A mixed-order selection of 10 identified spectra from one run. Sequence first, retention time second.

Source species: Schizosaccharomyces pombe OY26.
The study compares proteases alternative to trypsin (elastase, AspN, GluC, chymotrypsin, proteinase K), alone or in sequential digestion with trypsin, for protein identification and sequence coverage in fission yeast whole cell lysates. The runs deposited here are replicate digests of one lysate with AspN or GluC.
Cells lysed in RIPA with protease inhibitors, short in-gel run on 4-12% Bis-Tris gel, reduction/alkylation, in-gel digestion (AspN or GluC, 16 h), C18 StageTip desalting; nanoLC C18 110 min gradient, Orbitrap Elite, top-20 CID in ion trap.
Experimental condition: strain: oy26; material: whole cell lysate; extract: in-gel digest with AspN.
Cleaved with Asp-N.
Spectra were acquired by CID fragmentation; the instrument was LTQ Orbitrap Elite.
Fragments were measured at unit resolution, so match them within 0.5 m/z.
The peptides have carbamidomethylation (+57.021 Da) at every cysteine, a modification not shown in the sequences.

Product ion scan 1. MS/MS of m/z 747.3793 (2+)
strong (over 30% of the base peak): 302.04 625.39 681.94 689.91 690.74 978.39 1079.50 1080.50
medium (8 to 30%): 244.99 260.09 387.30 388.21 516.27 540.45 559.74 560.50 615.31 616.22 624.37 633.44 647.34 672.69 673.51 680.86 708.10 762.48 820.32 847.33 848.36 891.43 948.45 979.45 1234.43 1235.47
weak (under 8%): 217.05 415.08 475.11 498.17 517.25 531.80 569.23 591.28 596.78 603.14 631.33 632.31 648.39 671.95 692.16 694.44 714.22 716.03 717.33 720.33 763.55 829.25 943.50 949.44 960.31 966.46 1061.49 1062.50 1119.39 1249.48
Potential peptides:
  DEGITSEDMKKKI (prob. 99%)
Identified fragments: b12++ = 681.94; y9+ = 1079.50; y11++ = 625.39; y12++ = 689.91; y8+ = 978.39; b3+ = 302.04; y9+ isotope = 1080.50; b11+ = 1234.43; y5+ = 647.34; y4+ or b5+ = 516.27; y12-H2O++ = 680.86; y9++ = 540.45; a4+ = 387.30; b2+ = 244.99; b8+ = 847.33; y11-H2O++ = 616.22; y6+ = 762.48; y8+ isotope = 979.45; y2+ = 260.09; b11+ isotope = 1235.47; y7+ = 891.43; b8+ isotope = 848.36; b4+ = 415.08; y5+ isotope = 648.39; b8-H2O+ = 829.25; y9-NH3+ = 1062.50; y11+ = 1249.48; b7-H2O+ = 714.22; b6+ = 603.14; y9-H2O+ = 1061.49; b5-H2O+ = 498.17; a2+ = 217.05; y6+ isotope = 763.55; y10++ = 596.78
Recorded at 49.4 min

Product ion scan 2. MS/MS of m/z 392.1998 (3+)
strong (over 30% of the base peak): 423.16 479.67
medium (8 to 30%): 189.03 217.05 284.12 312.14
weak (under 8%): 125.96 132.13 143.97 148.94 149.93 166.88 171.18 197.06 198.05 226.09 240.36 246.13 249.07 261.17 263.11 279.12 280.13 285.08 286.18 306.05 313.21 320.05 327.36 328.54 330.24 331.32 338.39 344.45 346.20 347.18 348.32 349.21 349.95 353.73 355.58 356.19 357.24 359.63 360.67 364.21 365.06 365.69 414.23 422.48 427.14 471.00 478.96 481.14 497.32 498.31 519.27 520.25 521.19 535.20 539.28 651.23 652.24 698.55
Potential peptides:
  DTLFSAIRDH (prob. 99%)
Identified fragments: y8++ = 479.67; y7++ = 423.16; b3-H2O+ = 312.14; b2+ = 217.05; a2+ = 189.03; y6++ = 349.95; b3+ = 330.24
Recorded at 76.3 min

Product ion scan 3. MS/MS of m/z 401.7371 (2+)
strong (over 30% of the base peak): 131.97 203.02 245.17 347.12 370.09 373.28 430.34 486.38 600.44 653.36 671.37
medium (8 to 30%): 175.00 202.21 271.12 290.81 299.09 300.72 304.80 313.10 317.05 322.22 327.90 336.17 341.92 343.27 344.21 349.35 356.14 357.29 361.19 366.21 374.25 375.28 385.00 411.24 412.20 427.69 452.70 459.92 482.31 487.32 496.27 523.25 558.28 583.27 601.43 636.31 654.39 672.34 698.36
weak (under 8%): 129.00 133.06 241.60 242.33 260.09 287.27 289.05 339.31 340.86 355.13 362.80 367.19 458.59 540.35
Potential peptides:
  DSNLKLL (prob. 98%)
Identified fragments: b6+ = 671.37; y5+ = 600.44; y3+ = 373.28; y4+ = 486.38; y2+ = 245.17; b4+ = 430.34; b2+ = 203.02; b6-H2O+ = 653.36; y1+ = 131.97; a2+ = 175.00; b5+ = 558.28; b3+ = 317.05; b3-H2O+ = 299.09; y5+ isotope = 601.43; y3+ isotope = 374.25; b6+ isotope = 672.34; y6++ = 344.21; b4-H2O+ = 412.20; y4+ isotope = 487.32; y5++ = 300.72; a3+ = 289.05; b5-H2O+ = 540.35
Recorded at 76.8 min

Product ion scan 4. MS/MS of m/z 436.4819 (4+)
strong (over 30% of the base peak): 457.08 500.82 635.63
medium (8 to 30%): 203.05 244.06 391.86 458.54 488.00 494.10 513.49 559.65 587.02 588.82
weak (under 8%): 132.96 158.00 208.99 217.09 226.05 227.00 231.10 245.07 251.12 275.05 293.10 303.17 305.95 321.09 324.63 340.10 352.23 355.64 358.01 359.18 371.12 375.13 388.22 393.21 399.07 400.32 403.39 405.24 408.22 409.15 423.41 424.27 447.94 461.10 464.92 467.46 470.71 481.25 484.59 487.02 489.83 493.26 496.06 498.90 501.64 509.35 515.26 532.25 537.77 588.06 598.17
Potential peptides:
  DQMVPFLHGWLKSKG (prob. 99%)
Identified fragments: y11++ = 635.63; y8++ or y12+++ = 457.08; y13+++ = 500.82; y9++ or b9++ = 513.49; b2+ = 244.06; y10++ = 587.02; y10+++ = 391.86; b3+ = 375.13; y5+ = 532.25
Recorded at 86.7 min

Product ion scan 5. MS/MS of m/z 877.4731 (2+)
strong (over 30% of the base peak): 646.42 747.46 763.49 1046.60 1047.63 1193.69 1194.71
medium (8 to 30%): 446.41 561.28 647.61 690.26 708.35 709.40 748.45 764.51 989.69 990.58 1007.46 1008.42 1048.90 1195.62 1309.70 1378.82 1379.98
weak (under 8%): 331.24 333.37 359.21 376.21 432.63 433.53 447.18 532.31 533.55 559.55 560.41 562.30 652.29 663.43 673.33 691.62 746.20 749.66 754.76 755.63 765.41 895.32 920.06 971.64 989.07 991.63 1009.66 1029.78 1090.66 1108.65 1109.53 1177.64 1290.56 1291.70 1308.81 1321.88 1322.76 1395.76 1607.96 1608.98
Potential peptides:
  DLFGQFGEITSLSLVK (prob. 99%)
Identified fragments: y10+ = 1046.60; y11+ = 1193.69; y10+ isotope = 1047.63; y7+ = 747.46; y11+ isotope = 1194.71; y14++ = 763.49; y6+ = 646.42; b6+ = 708.35; y4+ = 446.41; y9+ = 989.69; y13+ = 1378.82; b9+ = 1007.46; y7+ isotope = 748.45; y13+ isotope = 1379.98; b11+ = 1195.62; y9+ isotope = 990.58; b5+ = 561.28; y6+ isotope = 647.61; b6+ isotope = 709.40; b9+ isotope = 1008.42; b6-H2O+ = 690.26; y12+ = 1321.88; b10+ = 1108.65; b15+ = 1607.96; b12-NH3+ = 1291.70; b15+ isotope = 1608.98; b10-H2O+ = 1090.66; b10+ isotope = 1109.53; b12+ = 1308.81; b7+ = 765.41; b12-H2O+ = 1290.56; b5+ isotope = 562.30; y12+ isotope = 1322.76; b3+ = 376.21; y9-H2O+ = 971.64; b11-H2O+ = 1177.64; b13+ = 1395.76
Recorded at 132.0 min

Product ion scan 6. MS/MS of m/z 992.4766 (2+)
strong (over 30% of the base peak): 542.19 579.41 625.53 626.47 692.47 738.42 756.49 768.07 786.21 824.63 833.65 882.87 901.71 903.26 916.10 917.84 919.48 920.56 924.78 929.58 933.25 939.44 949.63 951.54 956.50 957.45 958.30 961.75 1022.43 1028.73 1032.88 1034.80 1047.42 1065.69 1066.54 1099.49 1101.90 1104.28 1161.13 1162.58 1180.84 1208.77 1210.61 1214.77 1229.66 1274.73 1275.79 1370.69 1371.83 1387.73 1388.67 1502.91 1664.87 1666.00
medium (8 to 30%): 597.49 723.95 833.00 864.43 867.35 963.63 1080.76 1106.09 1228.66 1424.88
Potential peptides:
  DSPLETLYNQIINYAET (prob. 99%)
Identified fragments: b12+ = 1387.73; y8+ = 951.54; b8+ = 919.48; b7+ = 756.49; b7-H2O+ = 738.42; b11+ = 1274.73; b5+ = 542.19; b14+ isotope = 1666.00; b14+ = 1664.87; y9+ = 1065.69; b8+ isotope = 920.56; y5+ = 597.49; y10+ = 1228.66; y12-H2O+ = 1424.88
Recorded at 134.7 min

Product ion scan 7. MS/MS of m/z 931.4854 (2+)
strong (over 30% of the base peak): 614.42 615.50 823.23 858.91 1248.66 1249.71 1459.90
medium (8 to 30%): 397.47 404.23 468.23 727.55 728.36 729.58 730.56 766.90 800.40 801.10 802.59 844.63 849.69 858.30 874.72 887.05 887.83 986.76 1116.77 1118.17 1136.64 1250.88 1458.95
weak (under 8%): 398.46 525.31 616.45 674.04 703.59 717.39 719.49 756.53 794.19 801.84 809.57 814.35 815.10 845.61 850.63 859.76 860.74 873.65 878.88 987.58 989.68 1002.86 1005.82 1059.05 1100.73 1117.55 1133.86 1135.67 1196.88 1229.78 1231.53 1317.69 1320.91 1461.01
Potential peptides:
  DFPWSLNKFLPIWAGA (prob. 99%)
Identified fragments: b10+ = 1248.66; y6+ = 614.42; b14++ = 858.91; b13++ = 823.23; y6+ isotope = 615.50; y7+ = 727.55; b12+ = 1458.95; y4+ = 404.23; b15++ = 887.05; y10+ = 1116.77; y14++ = 800.40; y8+ = 874.72; b9+ = 1135.67; y9+ = 1002.86; y11+ = 1229.78
Recorded at 133.1 min

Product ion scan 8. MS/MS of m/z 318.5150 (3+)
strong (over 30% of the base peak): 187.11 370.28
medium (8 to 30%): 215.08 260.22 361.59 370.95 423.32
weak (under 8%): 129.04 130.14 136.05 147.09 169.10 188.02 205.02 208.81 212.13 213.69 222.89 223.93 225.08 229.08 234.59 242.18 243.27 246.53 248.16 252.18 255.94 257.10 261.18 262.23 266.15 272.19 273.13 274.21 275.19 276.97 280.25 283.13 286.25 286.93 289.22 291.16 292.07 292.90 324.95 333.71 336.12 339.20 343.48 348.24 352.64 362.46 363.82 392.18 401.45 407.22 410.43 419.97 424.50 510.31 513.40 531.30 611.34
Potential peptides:
  DVKTSYIK (prob. 99%)
Identified fragments: y6++ = 370.28; a2+ = 187.11; y6-H2O++ or y6-NH3++ = 361.59; y2+ = 260.22; b2+ = 215.08; y3+ = 423.32; immonium Y = 136.05; y3+ isotope = 424.50; b5+ = 531.30; y1+ = 147.09; y4+ = 510.31; y5+ = 611.34
Recorded at 41.1 min

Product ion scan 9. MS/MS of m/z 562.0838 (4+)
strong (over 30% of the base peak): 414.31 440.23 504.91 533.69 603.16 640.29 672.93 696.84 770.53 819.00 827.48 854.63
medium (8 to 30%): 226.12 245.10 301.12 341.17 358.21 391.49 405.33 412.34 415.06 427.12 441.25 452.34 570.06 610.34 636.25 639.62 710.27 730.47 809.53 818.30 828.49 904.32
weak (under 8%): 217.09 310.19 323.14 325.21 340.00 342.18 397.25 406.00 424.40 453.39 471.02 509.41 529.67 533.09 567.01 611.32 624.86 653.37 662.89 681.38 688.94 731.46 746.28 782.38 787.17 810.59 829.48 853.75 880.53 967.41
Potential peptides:
  DPQVVAPFLPKLLPGLYHIK (prob. 99%)
Identified fragments: y11++ = 640.29; y14++ = 819.00; y7++ = 414.31; y12++ = 696.84; y7+ = 827.48; b4+ = 440.23; y16+++ = 603.16; y15+++ = 570.06; y6+ = 730.47; b3+ = 341.17; y7+ isotope = 828.49; y7-H2O+ = 809.53; b6+ = 610.34; y11+++ = 427.12; b4+ isotope = 441.25; b13++ = 710.27; y6+ isotope = 731.46; y7-H2O+ isotope = 810.59; y3+ = 397.25; b15++ = 787.17; b3-H2O+ = 323.14; b9+ = 967.41; b12++ = 653.37; b6+ isotope = 611.32
Recorded at 110.2 min

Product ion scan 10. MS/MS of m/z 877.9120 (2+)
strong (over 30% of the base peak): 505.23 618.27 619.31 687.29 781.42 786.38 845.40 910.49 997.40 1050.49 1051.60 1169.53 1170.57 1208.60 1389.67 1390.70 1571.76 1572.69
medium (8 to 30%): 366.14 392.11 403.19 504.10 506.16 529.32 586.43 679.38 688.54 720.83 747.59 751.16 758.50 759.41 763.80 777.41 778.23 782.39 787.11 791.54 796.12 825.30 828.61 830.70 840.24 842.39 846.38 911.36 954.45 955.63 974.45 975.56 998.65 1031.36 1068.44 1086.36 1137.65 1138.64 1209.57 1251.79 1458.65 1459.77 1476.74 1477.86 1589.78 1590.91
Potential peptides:
  (+42.01)-ADYLLYESATGYSLF (prob. 99%)
Identified fragments: b5+ = 618.27; b4+ = 505.23; b12+ = 1389.67; y8+ = 845.40; b9-H2O+ = 1050.49; b10+ = 1169.53; b5+ isotope = 619.31; b6+ = 781.42; b9-H2O+ isotope = 1051.60; b11-H2O+ = 1208.60; b14-H2O+ = 1571.76; b10+ isotope = 1170.57; b7+ = 910.49; b8+ = 997.40; y6+ = 687.29; b11-H2O+ isotope = 1209.57; y8+ isotope = 846.38; b6+ isotope = 782.39; b3+ = 392.11; y9+ = 974.45; b9+ = 1068.44; y7+ = 758.50; b4+ isotope = 506.16; y10+ = 1137.65; y4+ = 529.32; y5+ = 586.43; b14+ isotope = 1590.91; b14+ = 1589.78; y3+ = 366.14; b13-H2O+ = 1458.65; b13+ = 1476.74
Recorded at 138.4 min